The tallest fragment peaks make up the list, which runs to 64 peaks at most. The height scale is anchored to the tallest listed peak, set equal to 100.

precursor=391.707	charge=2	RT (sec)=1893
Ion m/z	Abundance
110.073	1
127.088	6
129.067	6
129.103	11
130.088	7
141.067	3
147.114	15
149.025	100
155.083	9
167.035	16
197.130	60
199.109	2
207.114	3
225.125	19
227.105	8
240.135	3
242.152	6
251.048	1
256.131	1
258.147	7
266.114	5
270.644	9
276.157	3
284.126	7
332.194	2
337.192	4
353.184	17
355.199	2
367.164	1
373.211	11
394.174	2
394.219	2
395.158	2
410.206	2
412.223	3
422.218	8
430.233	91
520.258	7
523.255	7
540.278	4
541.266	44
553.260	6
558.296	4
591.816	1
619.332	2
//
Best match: [Gln->pyro-Glu]-QLQGPEK [0.99]
Mods: cyclisation to pyroglutamate on the N-terminus
Explained intensity: 67%
Source protein: Perilipin-3 (PLIN3, O60664)
Residues: 308-314
Order taken from the database: Q1-L2
Matched peaks: int GP-28 at 127.088; y1-18 at 129.103; y1-17 at 130.088; y1 at 147.114; int GP at 155.083; a2 at 197.130; int PE-28 at 199.109; b2-18 at 207.114; b2 at 225.125; int PE at 227.105; int LQ at 242.152; y2-18 at 258.147; int GPE-18 at 266.114; y5-18(2+) at 270.644; y2 at 276.157; int GPE at 284.126; b3 at 353.184; y3-18 at 355.199; y3 at 373.211; b4 at 410.206; y4-18 at 412.223; y4 at 430.233; y5-18 at 540.278; y5-17 at 541.266; y5 at 558.296

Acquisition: Sample origin: Homo sapiens. Digestion enzyme: trypsin. Ion dissociation was performed by HCD.